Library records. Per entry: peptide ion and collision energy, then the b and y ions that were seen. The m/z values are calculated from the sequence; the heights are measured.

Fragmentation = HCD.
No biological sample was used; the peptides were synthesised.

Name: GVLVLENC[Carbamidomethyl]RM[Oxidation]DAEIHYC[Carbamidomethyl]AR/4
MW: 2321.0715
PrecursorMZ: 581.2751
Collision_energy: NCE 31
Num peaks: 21
157.0972 22 b2
175.1190 11 y1
246.1561 3 y2
270.1812 52 b3
353.6581 31 y5++
369.2496 7 b4
406.1867 9 y3
410.2001 25 y6++
510.2400 26 y8++
569.2501 33 y4
571.2415 12 y13+++
614.2556 18 y14+++
651.9503 100 y15+++
684.9731 62 y16+++
706.3090 31 y5
722.6678 13 y17+++
819.3930 16 y6
856.3585 9 y13++
920.8798 12 y14++
977.4219 19 y15++
1026.9561 6 y16++

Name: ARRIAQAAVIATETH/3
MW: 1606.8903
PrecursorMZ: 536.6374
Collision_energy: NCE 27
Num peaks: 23
156.0768 90 y1
192.6269 1 b3++
257.1244 45 y2
284.6875 1 b5++
336.1716 1 y6++
348.7168 2 b6++
384.2354 2 b7++
385.7058 1 y7++
386.1670 3 y3
419.7539 4 b8++
469.2881 8 b9++
487.2147 4 y4
525.8302 12 b10++
558.2518 6 y5
561.3488 15 b11++
611.8726 15 b12++
671.3359 5 y6
676.3939 100 b13++
690.8834 2 y13++
726.9177 74 b14++
770.4043 2 y7
841.4414 1 y8
912.4785 1 y9

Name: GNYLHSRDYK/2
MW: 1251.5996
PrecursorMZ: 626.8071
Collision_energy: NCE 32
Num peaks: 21
147.1128 20 y1
172.0717 39 b2
310.1761 63 y2
335.1350 66 b3
403.2012 26 y6++
425.2031 3 y3
448.2191 4 b4
459.7432 15 y7++
472.2227 19 b8++
541.2749 23 y8++
553.7543 10 b9++
581.3042 7 y4
585.2780 11 b5
668.3362 49 y5
672.3100 4 b6
805.3951 100 y6
828.4111 2 b7
918.4792 34 y7
943.4380 56 b8
1081.5425 9 y8
1106.5013 8 b9

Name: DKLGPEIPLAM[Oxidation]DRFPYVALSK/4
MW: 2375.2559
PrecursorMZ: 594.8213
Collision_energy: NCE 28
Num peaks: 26
147.1128 4 y1
234.1448 5 y2
244.1292 2 b2
320.6687 4 b6++
347.2289 3 y3
357.2133 2 b3
377.2107 2 b7++
414.2347 2 b4
418.2660 3 y4
425.7371 2 b8++
482.2791 1 b9++
511.2875 2 b5
517.3344 2 y5
541.9570 98 y14+++
566.2958 1 b15+++
579.6517 2 y15+++
598.3271 2 y10++
640.3301 60 b6
655.0168 2 y17+++
671.8448 4 y11++
707.3634 23 y12++
753.4141 28 b7
754.4169 13 y20+++
763.9054 12 y13++
800.4136 2 b14++
812.4318 100 y14++

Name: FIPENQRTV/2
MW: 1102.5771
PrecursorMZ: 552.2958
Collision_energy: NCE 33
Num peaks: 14
118.0863 1 y1
219.1339 1 y2
261.1598 6 b2
358.2125 1 b3
373.6932 1 y6++
375.2350 2 y3
422.2196 89 y7++
478.7616 1 y8++
503.2936 4 y4
617.3365 36 y5
729.3566 2 b6
746.3792 31 y6
843.4319 100 y7
956.5160 1 y8

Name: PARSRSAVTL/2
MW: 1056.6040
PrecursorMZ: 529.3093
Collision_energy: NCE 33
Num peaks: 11
132.1019 36 y1
169.0972 21 b2
233.1496 100 y2
284.6693 13 b5++
325.1983 19 b3
328.1854 19 b6++
413.2381 24 b8++
445.2643 21 y8++
463.7620 47 b9++
480.7829 23 y9++
733.4203 27 y7

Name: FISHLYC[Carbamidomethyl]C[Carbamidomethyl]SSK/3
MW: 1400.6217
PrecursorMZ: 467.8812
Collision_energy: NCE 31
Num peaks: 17
147.1128 16 y1
234.1448 14 y2
261.1598 7 b2
321.1768 19 y3
381.2027 4 b6++
481.2075 26 y4
485.2507 10 b4
527.7259 71 y8++
571.2419 100 y9++
598.3348 6 b5
627.7839 39 y10++
641.2382 46 y5
761.3981 20 b6
804.3015 85 y6
917.3856 87 y7
1054.4445 6 y8
1141.4764 2 y9

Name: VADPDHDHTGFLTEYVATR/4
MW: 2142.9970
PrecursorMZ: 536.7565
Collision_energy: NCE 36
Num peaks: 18
171.1128 21 b2
175.1190 32 y1
276.1666 17 y2
286.1397 14 b3
347.2037 100 y3
446.2722 67 y4
494.7096 2 b9++
523.2203 19 b10++
596.7545 35 b11++
609.3355 62 y5
653.2966 9 b12++
738.3781 20 y6
750.3053 2 b7
768.3417 6 b14++
839.4258 12 y7
887.3642 5 b8
1045.4333 3 b10
1192.5018 6 b11

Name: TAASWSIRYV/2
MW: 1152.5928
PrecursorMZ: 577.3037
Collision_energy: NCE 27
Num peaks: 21
118.0863 2 y1
173.0921 100 b2
244.1292 39 b3
281.1496 10 y2
331.1612 17 b4
412.2267 12 y6++
437.2507 21 y3
455.7427 3 y7++
491.2613 5 y8++
517.2405 2 b5
518.7642 3 b9++
526.7798 1 y9++
550.3348 20 y4
604.2725 1 b6
637.3668 73 y5
823.4461 49 y6
873.4577 10 b8
910.4781 65 y7
981.5153 72 y8
1036.5210 1 b9
1052.5524 5 y9

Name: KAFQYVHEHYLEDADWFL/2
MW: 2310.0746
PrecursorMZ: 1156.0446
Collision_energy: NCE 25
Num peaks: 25
279.1703 5 y2
347.2078 2 b3
465.2496 6 y3
475.2664 2 b4
638.3297 3 b5
651.3137 2 y5
652.3146 2 b10++
708.8566 2 b11++
737.3981 10 b6
766.3406 2 y6
773.3779 7 b12++
830.8914 15 b13++
866.4099 17 b14++
874.4570 7 b7
895.3832 3 y7
923.9234 86 b15++
1008.4673 8 y8
1016.9630 91 b16++
1056.4785 3 y16++
1090.4972 100 b17++
1091.9971 4 y17++
1140.5585 6 b9
1303.6218 3 b10
1308.5895 3 y10
1416.7059 4 b11

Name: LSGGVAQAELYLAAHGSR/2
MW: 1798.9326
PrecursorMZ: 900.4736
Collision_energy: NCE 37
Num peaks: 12
175.1190 27 y1
315.1663 21 b4
319.1725 19 y3
527.2685 26 y5
598.3056 28 y6
711.3896 17 y7
874.4530 51 y8
987.5370 39 y9
1116.5796 41 y10
1187.6167 100 y11
1315.6753 54 y12
1386.7124 64 y13

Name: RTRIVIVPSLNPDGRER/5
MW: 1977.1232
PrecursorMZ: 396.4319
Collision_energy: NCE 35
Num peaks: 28
175.1190 39 y1
207.6322 9 b3++
243.7928 7 y6+++
258.1561 1 b2
259.1457 99 y4++
264.1743 6 b4++
304.1616 9 y2
313.7085 33 b5++
316.6592 15 y5++
365.1855 92 y6++
370.2505 73 b6++
380.8634 2 y10+++
414.2572 2 b3
419.7847 100 b7++
422.2070 51 y7++
468.3111 17 b8++
478.7491 17 y8++
511.8271 54 b9++
517.2841 8 y4
522.2651 18 y9++
568.3691 6 b10++
570.7914 12 y10++
625.3906 1 b11++
626.4097 2 b5
632.3110 2 y5
729.3638 2 y6
739.4937 6 b6
838.5621 4 b7